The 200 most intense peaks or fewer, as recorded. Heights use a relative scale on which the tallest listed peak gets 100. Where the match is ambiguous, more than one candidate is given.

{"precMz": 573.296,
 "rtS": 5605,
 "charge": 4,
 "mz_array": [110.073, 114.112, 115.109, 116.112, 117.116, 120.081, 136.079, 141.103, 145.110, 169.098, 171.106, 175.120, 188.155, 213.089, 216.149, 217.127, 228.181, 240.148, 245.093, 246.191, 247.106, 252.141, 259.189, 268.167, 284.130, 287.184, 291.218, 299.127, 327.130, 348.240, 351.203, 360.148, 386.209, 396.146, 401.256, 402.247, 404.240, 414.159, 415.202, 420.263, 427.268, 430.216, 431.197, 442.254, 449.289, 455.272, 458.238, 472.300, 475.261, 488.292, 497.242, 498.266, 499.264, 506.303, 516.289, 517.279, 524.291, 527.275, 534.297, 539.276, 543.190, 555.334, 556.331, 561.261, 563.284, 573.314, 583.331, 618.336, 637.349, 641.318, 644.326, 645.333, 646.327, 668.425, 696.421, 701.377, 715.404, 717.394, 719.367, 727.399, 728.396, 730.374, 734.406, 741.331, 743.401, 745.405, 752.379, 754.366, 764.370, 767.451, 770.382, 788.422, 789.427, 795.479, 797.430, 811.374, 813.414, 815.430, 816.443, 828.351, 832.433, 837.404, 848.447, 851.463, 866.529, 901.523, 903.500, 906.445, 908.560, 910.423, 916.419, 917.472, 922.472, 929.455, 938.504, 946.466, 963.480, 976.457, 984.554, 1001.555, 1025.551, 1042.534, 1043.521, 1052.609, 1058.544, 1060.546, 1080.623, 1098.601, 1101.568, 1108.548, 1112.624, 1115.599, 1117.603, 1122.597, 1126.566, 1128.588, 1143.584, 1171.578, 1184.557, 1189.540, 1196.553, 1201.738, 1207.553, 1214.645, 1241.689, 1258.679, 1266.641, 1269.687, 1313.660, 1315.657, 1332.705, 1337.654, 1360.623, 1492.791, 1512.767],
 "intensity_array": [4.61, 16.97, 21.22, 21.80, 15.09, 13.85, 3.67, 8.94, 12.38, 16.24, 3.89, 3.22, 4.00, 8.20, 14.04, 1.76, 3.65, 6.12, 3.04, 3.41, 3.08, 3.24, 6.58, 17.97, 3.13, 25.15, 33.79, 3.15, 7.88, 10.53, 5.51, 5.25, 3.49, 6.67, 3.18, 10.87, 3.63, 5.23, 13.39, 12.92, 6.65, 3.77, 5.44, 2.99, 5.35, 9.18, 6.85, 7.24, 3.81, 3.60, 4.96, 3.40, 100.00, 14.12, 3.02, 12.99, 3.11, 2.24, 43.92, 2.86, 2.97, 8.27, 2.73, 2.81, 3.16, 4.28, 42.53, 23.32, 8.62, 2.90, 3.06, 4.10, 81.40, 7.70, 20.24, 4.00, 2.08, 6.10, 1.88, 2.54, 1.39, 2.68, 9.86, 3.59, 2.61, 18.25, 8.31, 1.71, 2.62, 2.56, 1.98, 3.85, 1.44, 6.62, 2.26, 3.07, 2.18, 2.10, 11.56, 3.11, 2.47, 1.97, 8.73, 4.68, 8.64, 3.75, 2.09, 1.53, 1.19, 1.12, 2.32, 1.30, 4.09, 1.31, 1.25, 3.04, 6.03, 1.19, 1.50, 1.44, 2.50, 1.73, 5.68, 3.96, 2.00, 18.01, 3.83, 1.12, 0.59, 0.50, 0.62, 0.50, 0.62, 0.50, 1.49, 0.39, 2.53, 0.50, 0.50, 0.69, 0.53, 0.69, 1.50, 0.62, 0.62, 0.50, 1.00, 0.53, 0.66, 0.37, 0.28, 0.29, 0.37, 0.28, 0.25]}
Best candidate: (itraq4)-AAPDFVAPAVM(ox)PDNSINEK(itraq4)
ID confidence: 99%
Theoretical neutral mass: 2289.1555 Da
Share of listed intensity explained: 61%
Cleavages seen: 13 of 18
Species: Acidithiobacillus ferrooxidans
Precursor neutral mass: 2289.155 Da
Order not shown by the fragments: P3-D4, P8-M11, S15-I16
Ions assigned: 291.218 y1, 420.263 y2, 534.297 y3, 734.406 y5, 848.447 y6, 963.480 y7, 1060.546 y8, 216.149 b1, 287.184 b2, 499.264 b4, 646.327 b5, 745.405 b6, 816.443 b7, 402.247 y2-H2O, 516.289 y3-H2O, 517.279 y3-NH3, 717.394 y5-NH3, 946.466 y7-NH3, 1042.534 y8-H2O, 1043.521 y8-NH3, 1143.584 y9-CH4SO, 764.370 y13-H2O^2, 727.399 b6-H2O, 188.155 a1, 259.189 a2, 618.336 a5, 141.103 int AP-CO, 169.098 int AP, 213.089 int PD, 268.167 int VAP, 327.130 int PDN, 415.202 int PAVM(ox), 431.197 int APDF, 120.081 F immonium, 145.110 tag ion, 114.112 reporter, 115.109 reporter, 116.112 reporter, 117.116 reporter, 728.396 b6-H2O isotope

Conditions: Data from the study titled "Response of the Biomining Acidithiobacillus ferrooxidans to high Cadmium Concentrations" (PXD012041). Sample organism: Acidithiobacillus ferrooxidans ATCC 53993. The sample: strain: ATCC 53993; material: cells; itraq mix: control (114), adapted to 100 mM CdSO4 (115), 60 min shock in 75 mM CdSO4 (116). Proteolysis: trypsin. These spectra were measured on TripleTOF 5600.